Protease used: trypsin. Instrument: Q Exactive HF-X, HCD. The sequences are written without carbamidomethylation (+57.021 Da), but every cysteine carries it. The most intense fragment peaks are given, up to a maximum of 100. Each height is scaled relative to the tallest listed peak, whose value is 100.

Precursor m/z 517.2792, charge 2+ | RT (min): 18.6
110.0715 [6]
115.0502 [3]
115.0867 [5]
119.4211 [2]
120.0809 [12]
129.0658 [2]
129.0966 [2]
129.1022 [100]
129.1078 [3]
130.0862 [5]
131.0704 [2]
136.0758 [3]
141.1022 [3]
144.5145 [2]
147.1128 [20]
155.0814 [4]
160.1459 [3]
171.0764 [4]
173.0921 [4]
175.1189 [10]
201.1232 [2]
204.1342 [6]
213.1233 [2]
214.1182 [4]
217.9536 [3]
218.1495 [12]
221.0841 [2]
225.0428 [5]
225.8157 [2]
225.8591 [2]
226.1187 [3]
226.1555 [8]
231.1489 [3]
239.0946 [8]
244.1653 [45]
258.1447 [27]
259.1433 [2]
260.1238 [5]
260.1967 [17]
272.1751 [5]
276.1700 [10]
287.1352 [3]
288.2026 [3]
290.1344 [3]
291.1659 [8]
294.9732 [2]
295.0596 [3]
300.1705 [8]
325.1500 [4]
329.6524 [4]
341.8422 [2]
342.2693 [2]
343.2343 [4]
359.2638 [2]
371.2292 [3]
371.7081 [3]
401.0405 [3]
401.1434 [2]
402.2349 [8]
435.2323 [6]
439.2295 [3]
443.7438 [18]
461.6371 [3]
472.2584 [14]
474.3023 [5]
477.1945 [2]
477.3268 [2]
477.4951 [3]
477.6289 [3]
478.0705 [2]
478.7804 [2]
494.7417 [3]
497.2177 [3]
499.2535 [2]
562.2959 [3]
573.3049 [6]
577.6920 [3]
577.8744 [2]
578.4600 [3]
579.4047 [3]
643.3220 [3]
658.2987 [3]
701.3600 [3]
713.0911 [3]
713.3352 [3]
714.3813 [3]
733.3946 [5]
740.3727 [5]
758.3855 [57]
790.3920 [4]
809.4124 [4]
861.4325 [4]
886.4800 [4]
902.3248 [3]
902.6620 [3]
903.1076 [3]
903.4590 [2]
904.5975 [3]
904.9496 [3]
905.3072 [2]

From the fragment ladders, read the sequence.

At charge 2+, a precursor m/z of 517.2792 gives a neutral mass of 1032.544 Da.

Start at 19.018 (water plus a proton) and follow the y series from the C-terminus:
y1 147.1128: +128.0950 = K
y2 244.1653: +97.0525 = P
y4 472.2584: +228.0931 = a mass that would fit D + L/I, or E + V, or M + P, or N + N
y5 573.3049: +101.0465 = T
y6 701.3600: +128.0551 = Q
y7 758.3855: +57.0255 = G
y8 886.4800: +128.0945 = K
From the final y ion to the whole peptide (MH+): 147.07 = F

b ladder from the N-terminus, baseline proton = 1.007:
b2 276.1700: +275.1627 = a mass that would fit F + K
b 562.2959: +286.1259 = an unresolved gap
b 790.3920: +228.0961 = a mass that would fit D + L/I, or E + V, or M + P, or N + N
From the final b ion to the whole peptide (MH+ minus water): 225.15 = a mass that would fit K + P

That gives FKGQT(228.0961 Da)PK; these steps do not settle the rest.

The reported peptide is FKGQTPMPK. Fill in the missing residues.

- PM: calculated 228.093, observed 228.0961
Total: 1032.543 Da calculated, 1032.544 Da from the precursor.

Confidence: very strong
Interpreted peaks: 120.0809 -> immonium F | 129.1022 -> y1-18 | 130.0862 -> y1-17 | 147.1128 -> y1 | 226.1555 -> y2-18 | 244.1653 -> y2 | 259.1433 -> b2-17 | 276.1700 -> b2 | 287.1352 -> int(GQT) | 435.2323 -> y8-17^2 | 443.7438 -> y8^2 | 472.2584 -> y4 | 562.2959 -> b5 | 573.3049 -> y5 | 701.3600 -> y6 | 740.3727 -> y7-18 | 758.3855 -> y7 | 790.3920 -> b7 | 886.4800 -> y8